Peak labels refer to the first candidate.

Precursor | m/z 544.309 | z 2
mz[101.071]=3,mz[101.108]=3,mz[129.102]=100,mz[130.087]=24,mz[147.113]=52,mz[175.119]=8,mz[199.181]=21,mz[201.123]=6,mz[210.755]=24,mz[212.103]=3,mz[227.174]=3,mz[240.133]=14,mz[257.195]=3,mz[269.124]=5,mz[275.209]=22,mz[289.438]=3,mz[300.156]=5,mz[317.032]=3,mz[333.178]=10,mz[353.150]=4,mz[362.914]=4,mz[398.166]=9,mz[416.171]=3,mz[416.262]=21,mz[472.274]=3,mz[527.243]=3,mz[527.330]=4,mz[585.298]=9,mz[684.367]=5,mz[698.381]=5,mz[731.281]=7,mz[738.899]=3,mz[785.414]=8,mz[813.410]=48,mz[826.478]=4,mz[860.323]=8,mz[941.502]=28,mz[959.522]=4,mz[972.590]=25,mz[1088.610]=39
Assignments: 147.113 is y1, 275.209 is y2, 972.590 is y8, 585.298 is b5, 684.367 is b6, 813.410 is b7, 941.502 is b8, 129.102 is y1-H2O, 130.087 is y1-NH3, 257.195 is y2-H2O, 201.123 is a2, 785.414 is a7, 300.156 is int AEV, 101.108 is immonium K
ID: DIRAEVEKK
Posterior probability: 99%
Modified residues: none | Calculated mass: 1086.6033 Da | Intensity explained: 61% | Backbone bonds with an ion: 5 of 8 | From protein: Formyltetrahydrofolate deformylase (purU, O34990) | Location: 162-170 | Taxon: Bacillus subtilis | Precursor neutral mass: 1086.603 Da

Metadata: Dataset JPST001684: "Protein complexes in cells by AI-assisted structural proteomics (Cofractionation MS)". The analysed material came from Bacillus subtilis subsp. subtilis str. 168. Sample conditions: strain: 168. Digestion: trypsin. Instrument used: Q Exactive.